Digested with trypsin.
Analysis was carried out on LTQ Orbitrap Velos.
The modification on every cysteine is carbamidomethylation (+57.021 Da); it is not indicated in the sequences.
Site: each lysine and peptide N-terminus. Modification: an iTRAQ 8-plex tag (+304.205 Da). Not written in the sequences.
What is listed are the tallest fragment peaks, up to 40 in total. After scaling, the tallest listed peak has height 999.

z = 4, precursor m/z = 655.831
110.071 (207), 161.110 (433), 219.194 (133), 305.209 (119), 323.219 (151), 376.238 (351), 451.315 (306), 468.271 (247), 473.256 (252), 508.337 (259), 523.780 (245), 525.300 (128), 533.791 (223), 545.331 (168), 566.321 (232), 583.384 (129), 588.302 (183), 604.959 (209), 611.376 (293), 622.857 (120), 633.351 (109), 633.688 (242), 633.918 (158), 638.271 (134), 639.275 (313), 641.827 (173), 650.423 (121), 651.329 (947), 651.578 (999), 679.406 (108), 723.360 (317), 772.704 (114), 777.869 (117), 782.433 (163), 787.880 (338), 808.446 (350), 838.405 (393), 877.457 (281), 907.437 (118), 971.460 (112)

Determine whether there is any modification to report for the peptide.
No, there is none to report.

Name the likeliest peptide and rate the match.
NFIEHTEYTDAEDGSKR
Confidence: very strong
Could also be: none in contention

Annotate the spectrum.
110.07 is immonium H, 305.21 is intact tag, 376.24 is y4++, 473.26 is b5++, 523.78 is b6++, 533.79 is y7++, 566.32 is b2, 588.30 is b7++, 604.96 is y13+++, 641.83 is y9++, 651.33 is precursor-H2O++++, 651.58 is precursor-NH3++++, 679.41 is b3, 723.36 is y10++, 777.87 is b10++, 787.88 is y11++, 808.45 is b4, 838.41 is y12++, 971.46 is y14++